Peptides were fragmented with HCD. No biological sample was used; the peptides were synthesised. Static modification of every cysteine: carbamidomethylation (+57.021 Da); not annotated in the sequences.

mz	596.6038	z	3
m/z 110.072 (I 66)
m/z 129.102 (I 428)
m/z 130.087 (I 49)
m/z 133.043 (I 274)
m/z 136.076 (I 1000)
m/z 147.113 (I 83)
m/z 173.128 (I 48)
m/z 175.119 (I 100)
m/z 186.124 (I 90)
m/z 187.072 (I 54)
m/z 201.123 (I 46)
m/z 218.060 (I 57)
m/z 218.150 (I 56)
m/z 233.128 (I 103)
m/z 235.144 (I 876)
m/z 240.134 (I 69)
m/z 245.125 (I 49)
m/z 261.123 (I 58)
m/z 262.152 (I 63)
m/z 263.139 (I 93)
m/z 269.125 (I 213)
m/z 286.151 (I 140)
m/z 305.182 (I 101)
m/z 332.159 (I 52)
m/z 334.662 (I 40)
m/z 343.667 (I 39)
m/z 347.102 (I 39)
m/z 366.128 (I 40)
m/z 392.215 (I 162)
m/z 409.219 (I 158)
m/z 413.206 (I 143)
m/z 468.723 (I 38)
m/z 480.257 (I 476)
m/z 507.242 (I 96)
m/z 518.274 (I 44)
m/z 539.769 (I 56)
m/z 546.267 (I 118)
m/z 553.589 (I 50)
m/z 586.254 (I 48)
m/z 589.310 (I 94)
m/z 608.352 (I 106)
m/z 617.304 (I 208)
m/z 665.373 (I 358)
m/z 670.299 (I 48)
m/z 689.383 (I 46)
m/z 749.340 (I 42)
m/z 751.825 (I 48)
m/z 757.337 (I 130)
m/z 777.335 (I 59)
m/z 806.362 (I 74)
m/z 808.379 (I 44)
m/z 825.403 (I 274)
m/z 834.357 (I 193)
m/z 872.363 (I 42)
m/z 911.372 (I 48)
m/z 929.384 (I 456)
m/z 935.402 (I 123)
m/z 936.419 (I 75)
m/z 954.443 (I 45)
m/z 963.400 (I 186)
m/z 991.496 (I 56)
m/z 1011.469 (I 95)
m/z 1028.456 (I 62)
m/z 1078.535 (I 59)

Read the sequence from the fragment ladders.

The precursor m/z of 596.6038 at charge 3+ translates to a neutral mass of 1786.790 Da.

The y-ion series, read from the C-terminus, with a start of 19.018 (water plus a proton):
y1 175.119: +156.101 = R
y2 262.152: +87.033 = S
y3 409.219: +147.067 = F
y4 480.257: +71.038 = A
y5 608.352: +128.095 = K
y6 665.373: +57.021 = G
y7 825.403: +160.030 = C(+57.02)
y8 954.443: +129.040 = E
y9 1011.469: +57.026 = G
Delta mass, final y ion to intact peptide (MH+): 776.33 = a gap, left open

b fragments, read from the N-terminus, starting with one proton (1.007):
b2 286.151: +285.144 = a gap that fits E + R, or V + W (order open)
b4 546.267: +260.116 = a gap that fits L/I + M(+15.99), or P + Y (order open)
b5 617.304: +71.037 = A
b6 777.335: +160.031 = C(+57.02)
b7 834.357: +57.022 = G
b8 963.400: +129.043 = E

Combined: <gap 285.144><gap 260.116>ACGECGKAFSR. These steps give only the mass of each gap.

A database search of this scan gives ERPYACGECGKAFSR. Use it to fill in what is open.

285.144: ER, 285.144 by calculation
260.116: PY, 260.116 by calculation
Its calculated mass is 1786.788 Da, and the precursor gives 1786.790.

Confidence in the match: 99%
Interpreted peaks:
175.119,y1
262.152,y2
409.219,y3
480.257,y4
608.352,y5
665.373,y6
825.403,y7
413.206,y7^2+
954.443,y8
1011.469,y9
586.254,y10^2+
751.825,y13^2+
553.589,y14^3+
286.151,b2
546.267,b4
617.304,b5
777.335,b6
834.357,b7
963.400,b8
245.125,y2-NH3
808.379,y7-NH3
468.723,y8-H2O^2+
269.125,b2-NH3
518.274,a4
589.310,a5
749.340,a6
806.362,a7
935.402,a8
186.124,GK internal
187.072,GE internal
218.060,CG internal
233.128,PY-CO internal
261.123,PY internal
332.159,PYA internal
347.102,CGE internal
133.043,immonium C(cam)
136.076,immonium Y